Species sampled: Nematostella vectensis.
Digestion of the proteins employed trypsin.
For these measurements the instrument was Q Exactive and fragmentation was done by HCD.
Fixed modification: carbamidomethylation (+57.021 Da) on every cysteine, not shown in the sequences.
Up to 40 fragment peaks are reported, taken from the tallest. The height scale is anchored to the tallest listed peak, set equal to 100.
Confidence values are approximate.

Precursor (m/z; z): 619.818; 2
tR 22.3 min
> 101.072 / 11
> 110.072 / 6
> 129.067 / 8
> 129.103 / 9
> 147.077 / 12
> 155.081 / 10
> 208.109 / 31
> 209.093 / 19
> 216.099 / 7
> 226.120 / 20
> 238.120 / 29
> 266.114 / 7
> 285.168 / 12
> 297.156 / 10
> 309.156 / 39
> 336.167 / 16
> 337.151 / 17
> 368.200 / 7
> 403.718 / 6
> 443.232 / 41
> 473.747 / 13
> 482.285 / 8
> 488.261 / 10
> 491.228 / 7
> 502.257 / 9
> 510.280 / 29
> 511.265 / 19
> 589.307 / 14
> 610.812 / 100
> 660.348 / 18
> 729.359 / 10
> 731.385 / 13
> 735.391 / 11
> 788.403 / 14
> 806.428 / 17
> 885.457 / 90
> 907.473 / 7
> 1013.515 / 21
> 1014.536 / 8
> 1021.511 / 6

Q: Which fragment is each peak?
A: 101.072 is a_1+ | 129.067 is int(GA) | 155.081 is int(PG) | 208.109 is b_2-H2O+ | 209.093 is b_2-NH3+ | 216.099 is int(TGG) | 226.120 is b_2+ | 266.114 is b_3-NH3+ | 285.168 is y_3-H2O+ | 297.156 is int(APGA) | 336.167 is b_4-H2O+ | 337.151 is b_4-NH3+ | 443.232 is y_11++ | 488.261 is y_6+ | 491.228 is b_6-NH3+ | 589.307 is y_7+ | 610.812 is precursor-H2O++ | 660.348 is y_8+ | 731.385 is y_9+ | 788.403 is y_10+ | 885.457 is y_11+ | 1013.515 is y_13+

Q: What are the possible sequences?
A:
#1 QPGAPGAATGGAGAR - 0.99

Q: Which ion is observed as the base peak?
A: The peak at m/z 610.812 belongs to precursor-H2O++, i.e. the whole peptide after loss of water.

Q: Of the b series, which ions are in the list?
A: b2.

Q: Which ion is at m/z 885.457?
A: The peak at m/z 885.457 is the ion y_11+, which here means the last 11 residues (PGAATGGAGAR), charge 1+.

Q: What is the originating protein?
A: 40S ribosomal protein S26 (NEMVEDRAFT_v1g177484, A7RG86), residues 112 to 126.